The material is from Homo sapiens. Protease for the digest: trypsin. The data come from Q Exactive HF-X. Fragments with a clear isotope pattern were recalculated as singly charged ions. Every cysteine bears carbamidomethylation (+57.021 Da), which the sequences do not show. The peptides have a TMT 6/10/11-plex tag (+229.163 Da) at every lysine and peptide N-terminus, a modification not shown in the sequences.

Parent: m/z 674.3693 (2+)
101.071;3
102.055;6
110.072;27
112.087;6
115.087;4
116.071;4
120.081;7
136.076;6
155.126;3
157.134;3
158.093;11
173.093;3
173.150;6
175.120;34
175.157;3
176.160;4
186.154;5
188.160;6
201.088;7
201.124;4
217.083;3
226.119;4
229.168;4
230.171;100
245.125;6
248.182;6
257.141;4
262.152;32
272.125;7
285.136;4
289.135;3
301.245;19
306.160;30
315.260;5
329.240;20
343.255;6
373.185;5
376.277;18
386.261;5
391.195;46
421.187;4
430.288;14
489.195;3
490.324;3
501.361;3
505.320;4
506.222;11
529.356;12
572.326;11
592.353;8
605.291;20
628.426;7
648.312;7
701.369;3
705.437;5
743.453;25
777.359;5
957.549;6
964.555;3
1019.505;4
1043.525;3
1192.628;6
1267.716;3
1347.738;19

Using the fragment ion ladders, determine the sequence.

The precursor m/z of 674.3693 at charge 2+ translates to a neutral mass of 1346.724 Da.

y series, read from the C-terminus, beginning at water plus a proton (19.018):
y1 175.120: +156.102 = R
y2 262.152: +87.032 = S
y3 391.195: +129.043 = E
y4 506.222: +115.027 = maybe D
y5 605.291: +99.069 = V
y ion 1019.505: +414.214 = unidentified residues
Subtracting the last y ion from MH+: 328.23 = V with the terminal +229.16

Starting from a proton (1.007), the b series reads from the N-terminus:
b1 329.240: +328.233 = V with the terminal +229.16
b2 430.288: +101.048 = T
b3 529.356: +99.068 = V
b4 628.426: +99.070 = V
b5 743.453: +115.027 = D
b7 957.549: +214.096 = a gap consistent with D + V
Subtracting water and the last b ion from MH+: 372.17 = maybe W + W

These singly charged ions give only part of the sequence: VTVVDV[115.027 Da]ESR.

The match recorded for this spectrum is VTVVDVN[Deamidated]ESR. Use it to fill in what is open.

115.027: N[Deamidated], 115.027 by calculation
The whole peptide comes to 1346.724 Da, against 1346.724 measured.

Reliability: 99%
Peaks accounted for: 102.055 [immonium E]; 112.087 [immonium R-NH3]; 158.093 [y(1)-NH3]; 175.120 [y(1)]; 201.124 [int. TV]; 217.083 [int. ES]; 230.171 [intact tag]; 245.125 [y(2)-NH3]; 262.152 [y(2)]; 301.245 [a(1)]; 329.240 [b(1)]; 373.185 [y(3)-H2O]; 391.195 [y(3)]; 430.288 [b(2)]; 489.195 [y(4)-NH3]; 501.361 [a(3)]; 506.222 [y(4)]; 529.356 [b(3)]; 605.291 [y(5)]; 628.426 [b(4)]; 743.453 [b(5)]; 957.549 [b(7)]; 1019.505 [y(9)]; 1347.738 [p]